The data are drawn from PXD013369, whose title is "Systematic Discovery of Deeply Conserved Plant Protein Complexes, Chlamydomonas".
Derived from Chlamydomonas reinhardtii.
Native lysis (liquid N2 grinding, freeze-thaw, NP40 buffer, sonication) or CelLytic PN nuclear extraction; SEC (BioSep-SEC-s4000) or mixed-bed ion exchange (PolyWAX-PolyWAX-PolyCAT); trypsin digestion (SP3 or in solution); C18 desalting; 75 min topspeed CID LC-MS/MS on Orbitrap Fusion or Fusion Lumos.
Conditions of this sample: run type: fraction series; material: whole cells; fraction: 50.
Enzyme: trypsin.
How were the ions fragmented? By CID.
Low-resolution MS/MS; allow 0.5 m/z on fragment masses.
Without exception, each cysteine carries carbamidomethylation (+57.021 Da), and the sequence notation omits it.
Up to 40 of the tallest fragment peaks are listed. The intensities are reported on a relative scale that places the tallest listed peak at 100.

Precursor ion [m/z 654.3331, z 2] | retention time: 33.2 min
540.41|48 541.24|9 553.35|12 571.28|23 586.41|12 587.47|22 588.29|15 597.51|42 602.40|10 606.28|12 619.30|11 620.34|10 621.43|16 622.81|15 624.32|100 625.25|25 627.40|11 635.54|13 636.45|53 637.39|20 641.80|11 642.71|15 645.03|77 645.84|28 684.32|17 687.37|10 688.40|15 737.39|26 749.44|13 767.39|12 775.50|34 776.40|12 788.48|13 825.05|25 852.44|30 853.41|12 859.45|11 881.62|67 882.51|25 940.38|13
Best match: LDGGLDIPHNEK [85%]
Mods: none | Mass error: -0.1 ppm | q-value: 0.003 | Protein match: Large ribosomal subunit protein uL18 C-terminal eukaryotes domain-containing protein (CHLRE_14g621450v5, A8HP55) | Location: 167-178 | Organism: Chlamydomonas reinhardtii | Precursor neutral mass: 1306.652 Da | Order taken from the database: L1-D2, G3-L5, P8-K12
Annotation: y5 = 624.32 | y6 +I = 737.39 | y7 +D = 852.44 | y10++ +GGL = 540.41 | b6 = 571.28 | b7 +I = 684.32 | y5-H2O = 606.28 | precursor-H2O++ = 645.03 | y5 M+1 = 625.25 | y7 M+1 = 853.41